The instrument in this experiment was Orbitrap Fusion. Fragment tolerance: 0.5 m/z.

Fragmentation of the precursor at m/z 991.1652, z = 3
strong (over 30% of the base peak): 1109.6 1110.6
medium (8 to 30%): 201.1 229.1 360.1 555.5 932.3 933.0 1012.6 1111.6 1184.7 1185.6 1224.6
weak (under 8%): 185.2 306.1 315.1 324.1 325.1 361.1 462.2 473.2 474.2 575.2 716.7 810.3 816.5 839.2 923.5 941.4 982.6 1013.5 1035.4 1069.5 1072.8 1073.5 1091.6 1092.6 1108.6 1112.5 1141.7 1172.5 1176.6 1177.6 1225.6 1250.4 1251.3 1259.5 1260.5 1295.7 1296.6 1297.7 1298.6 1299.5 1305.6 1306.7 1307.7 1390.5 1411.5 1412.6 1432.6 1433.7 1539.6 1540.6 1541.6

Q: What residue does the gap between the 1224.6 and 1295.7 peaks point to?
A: The gap equals 71.1 and corresponds to alanine (A), which has a residue mass of 71.0.

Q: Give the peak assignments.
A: 185.2: y1, 201.1: a2, 229.1: b2, 360.1: b3, 361.1: b3+i, 462.2: y3, 473.2: b4, 555.5: y9^2, 575.2: y4, 810.3: b7-18, 816.5: y6, 932.3: b16^2, 941.4: b8, 1012.6: y8, 1013.5: y8+i, 1069.5: b9, 1091.6: y9-18, 1092.6: y9-17, 1109.6: y9, 1110.6: y9+i, 1184.7: y20^2, 1224.6: y10, 1225.6: y10+i, 1295.7: y11, 1296.6: y11+i, 1298.6: b11, 1299.5: b11+i, 1306.7: y22^2, 1411.5: b12, 1412.6: b12+i, 1432.6: y12, 1433.7: y12+i, 1539.6: b13

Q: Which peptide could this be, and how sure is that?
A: DLMLMSHLQDNIQHADPPVQILYNR(+10), 99%